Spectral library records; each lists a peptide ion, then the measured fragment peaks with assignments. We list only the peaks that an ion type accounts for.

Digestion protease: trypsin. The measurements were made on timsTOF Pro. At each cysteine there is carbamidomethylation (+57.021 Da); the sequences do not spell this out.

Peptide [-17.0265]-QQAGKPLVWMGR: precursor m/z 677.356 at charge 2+
363.18	2	y3
493.78	3	y8^2
496.27	1	b9^2
549.26	5	y4
557.81	1	y10^2
593.30	4	b6
648.33	4	y5
841.43	2	y7-NH3
858.46	42	y7
1353.71	100	precursor
How sure: 0.99

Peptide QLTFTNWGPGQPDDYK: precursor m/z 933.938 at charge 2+
343.20	6	b3
425.20	7	y3
472.26	6	b4-H2O
540.23	5	y4
574.29	8	b5-NH3
637.28	100	y5
688.33	6	b6-NH3
705.37	4	b6
765.34	6	y6
873.41	19	b7-H2O
874.41	20	b7-NH3
891.43	17	b7
919.41	63	y8
931.43	10	b8-NH3
948.47	19	b8
976.43	65	y9
1213.56	5	b11-NH3
1230.58	5	b11
1276.57	5	y11
1277.56	7	y11 isotope
1524.67	8	y13
1608.70	6	y14-NH3
1625.72	12	y14
1702.75	8	b15-H2O
1721.79	8	y15-NH3
1866.86	81	precursor
How sure: 0.99